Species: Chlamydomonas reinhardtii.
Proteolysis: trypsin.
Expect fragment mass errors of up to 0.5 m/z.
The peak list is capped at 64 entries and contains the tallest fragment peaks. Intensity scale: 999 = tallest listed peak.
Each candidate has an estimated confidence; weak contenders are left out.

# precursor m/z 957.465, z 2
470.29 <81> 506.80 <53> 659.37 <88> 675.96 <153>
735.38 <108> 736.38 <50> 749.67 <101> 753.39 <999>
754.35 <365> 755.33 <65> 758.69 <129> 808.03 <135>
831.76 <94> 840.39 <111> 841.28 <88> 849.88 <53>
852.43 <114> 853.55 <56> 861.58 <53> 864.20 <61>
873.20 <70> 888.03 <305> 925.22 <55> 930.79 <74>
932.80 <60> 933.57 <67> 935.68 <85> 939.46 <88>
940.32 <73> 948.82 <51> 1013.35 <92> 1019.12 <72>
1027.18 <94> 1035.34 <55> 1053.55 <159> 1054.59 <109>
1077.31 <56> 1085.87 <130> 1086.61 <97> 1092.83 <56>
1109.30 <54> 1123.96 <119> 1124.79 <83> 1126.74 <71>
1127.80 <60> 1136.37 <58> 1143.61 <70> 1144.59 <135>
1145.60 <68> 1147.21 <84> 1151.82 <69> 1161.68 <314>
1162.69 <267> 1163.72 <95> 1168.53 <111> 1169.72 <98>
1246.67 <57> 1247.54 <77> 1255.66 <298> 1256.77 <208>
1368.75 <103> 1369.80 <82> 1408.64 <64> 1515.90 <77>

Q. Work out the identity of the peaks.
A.
470.29: y4
659.37: b6
675.96: y13-H2O++
735.38: y7-H2O
753.39: y7
754.35: y7 M+1
758.69: y14++
808.03: y15++
852.43: y8
853.55: y8 M+1
861.58: b8
1053.55: y10
1054.59: y10 M+1
1143.61: b11-H2O
1144.59: b11-NH3
1145.60: b11-NH3 M+1
1161.68: b11
1162.69: b11 M+1
1168.53: y11
1169.72: y11 M+1
1255.66: y12
1256.77: y12 M+1
1368.75: y13
1369.80: y13 M+1
1515.90: y14

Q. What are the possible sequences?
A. GLEVFLSDSNVPGEGEHK
Confidence: very high
Other candidates: -